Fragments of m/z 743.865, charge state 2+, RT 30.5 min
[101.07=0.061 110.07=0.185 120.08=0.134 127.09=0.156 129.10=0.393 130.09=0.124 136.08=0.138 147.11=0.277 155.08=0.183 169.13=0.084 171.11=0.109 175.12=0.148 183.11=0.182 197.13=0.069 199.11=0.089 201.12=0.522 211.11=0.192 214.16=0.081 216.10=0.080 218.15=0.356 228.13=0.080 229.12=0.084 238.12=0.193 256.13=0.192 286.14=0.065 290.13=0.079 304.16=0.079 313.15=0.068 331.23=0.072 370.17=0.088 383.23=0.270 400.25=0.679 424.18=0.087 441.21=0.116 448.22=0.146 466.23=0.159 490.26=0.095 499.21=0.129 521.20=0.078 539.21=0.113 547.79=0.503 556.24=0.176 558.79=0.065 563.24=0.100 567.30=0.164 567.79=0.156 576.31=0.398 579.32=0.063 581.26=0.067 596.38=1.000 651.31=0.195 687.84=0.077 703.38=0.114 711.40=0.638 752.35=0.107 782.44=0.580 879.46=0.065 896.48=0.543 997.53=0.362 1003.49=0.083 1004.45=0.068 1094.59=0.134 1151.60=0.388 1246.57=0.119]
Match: EVGPTNADP(+15.99)VC(+57.02)LAK
How sure: 75%
Other candidates: something else [25%]
Peak identities:
| m/z | ion |
|---|---|
| 129.10 | y(1)-H2O |
| 130.09 | y(1)-NH3 |
| 147.11 | y(1) |
| 201.12 | a(2) |
| 211.11 | b(2)-H2O |
| 218.15 | y(2) |
| 229.12 | b(2) |
| 286.14 | b(3) |
| 331.23 | y(3) |
| 466.23 | b(5)-H2O |
| 581.26 | b(6)-NH3 |
| 651.31 | b(7)-H2O |
| 703.38 | y(6) |
| 1003.49 | y(9) |

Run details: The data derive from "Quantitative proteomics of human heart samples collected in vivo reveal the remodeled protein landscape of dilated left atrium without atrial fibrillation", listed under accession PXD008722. This sample is of Homo sapiens origin. The digest was prepared with trypsin. Peptides were fragmented with HCD and the spectra were recorded on Q Exactive.